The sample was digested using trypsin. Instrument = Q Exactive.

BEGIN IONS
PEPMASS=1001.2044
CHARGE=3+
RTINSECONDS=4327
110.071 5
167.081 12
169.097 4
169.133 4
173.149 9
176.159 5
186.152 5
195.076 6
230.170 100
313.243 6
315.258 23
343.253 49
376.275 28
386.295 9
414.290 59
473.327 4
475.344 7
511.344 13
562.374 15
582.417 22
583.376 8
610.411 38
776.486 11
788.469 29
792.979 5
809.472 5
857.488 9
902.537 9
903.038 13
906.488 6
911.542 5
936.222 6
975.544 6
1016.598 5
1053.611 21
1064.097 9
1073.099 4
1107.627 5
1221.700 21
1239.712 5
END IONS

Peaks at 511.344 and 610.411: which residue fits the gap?
The peaks are 99.067 apart, matching valine (V) with residue mass 99.068.

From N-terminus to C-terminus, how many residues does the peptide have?
21 residues.

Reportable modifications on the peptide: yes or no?
Yes, it bears a TMT 6/10/11-plex tag on the N-terminus, phosphorylation on S6, a TMT 6/10/11-plex tag on K11, phosphorylation on S16 and a TMT 6/10/11-plex tag on K21.

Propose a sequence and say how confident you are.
{"[TMT6plex]-LAPVPS[Phospho]PEPQK[TMT6plex]PAPVS[Phospho]PESVK[TMT6plex]": "99%"}

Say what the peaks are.
y1 = 376.275, y2 = 475.344, y3 = 562.374, y5 = 788.469, b1 = 343.253, b2 = 414.290, b3 = 511.344, b4 = 610.411, y6-H3PO4 = 857.488, y8-H3PO4 = 1053.611, y10-H3PO4 = 1221.700, y13-H3PO4 2+ = 902.537, b6-H3PO4 = 776.486, b11-H3PO4 2+ = 792.979, a1 = 315.258, a2 = 386.295, a4 = 582.417, internal AP = 169.097, internal PQK[TMT6plex] = 583.376, internal PEPQK[TMT6plex] = 809.472, cleaved tag = 230.170, y13-H3PO4 2+ 13C = 903.038

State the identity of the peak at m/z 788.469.
m/z 788.469 is identified as y5, representing the last 5 residues (PESVK), charge 1+.

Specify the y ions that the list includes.
y1, y2, y3 and y5.

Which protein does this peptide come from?
Chromosome alignment-maintaining phosphoprotein 1 (CHAMP1, Q96JM3), residues 199 to 219.